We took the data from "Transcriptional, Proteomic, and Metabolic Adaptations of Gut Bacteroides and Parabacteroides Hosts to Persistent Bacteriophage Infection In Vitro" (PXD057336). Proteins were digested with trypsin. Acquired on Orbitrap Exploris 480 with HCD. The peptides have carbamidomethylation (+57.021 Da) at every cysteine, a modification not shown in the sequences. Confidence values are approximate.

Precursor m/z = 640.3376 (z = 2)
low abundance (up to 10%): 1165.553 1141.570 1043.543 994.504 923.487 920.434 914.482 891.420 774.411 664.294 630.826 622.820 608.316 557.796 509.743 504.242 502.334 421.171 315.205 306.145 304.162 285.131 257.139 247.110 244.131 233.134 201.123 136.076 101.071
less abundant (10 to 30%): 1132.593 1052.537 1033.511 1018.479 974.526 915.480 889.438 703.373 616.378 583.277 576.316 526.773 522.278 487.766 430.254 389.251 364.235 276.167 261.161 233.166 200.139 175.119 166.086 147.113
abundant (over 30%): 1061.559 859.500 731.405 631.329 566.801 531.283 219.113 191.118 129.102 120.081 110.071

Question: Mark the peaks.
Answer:
y1 +R 175.119
y2 +T 276.167
y3 +I 389.251
y4 +L 502.334
y5 +N 616.378
y6 +D 731.405
y7 +K 859.500
y7^2+ 430.254
y8 +D 974.526
y8^2+ 487.766
y9 +S 1061.559
y9^2+ 531.283
y10 +A 1132.593
y10^2+ 566.801
b2 +FA 219.113
b3 +S 306.145
b4 +D 421.171
b6 +KD 664.294
b8 +NL 891.420
y9-H2O 1043.543
y9-H2O^2+ 522.278
y10-H2O^2+ 557.796
a2 191.118
p-H2O^2+ 631.329
internal-DK 244.131
F immonium 120.081

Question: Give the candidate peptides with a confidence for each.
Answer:
  FASDKDNLITR (0.99)
Probable second peptide in the scan: IFEDAAKAEER/2 at m/z 639.82, with b2 261.161, y2 304.162, y4 504.242, y6 703.373, y7 774.411, y8 889.438, y9 1018.479, y10 1165.553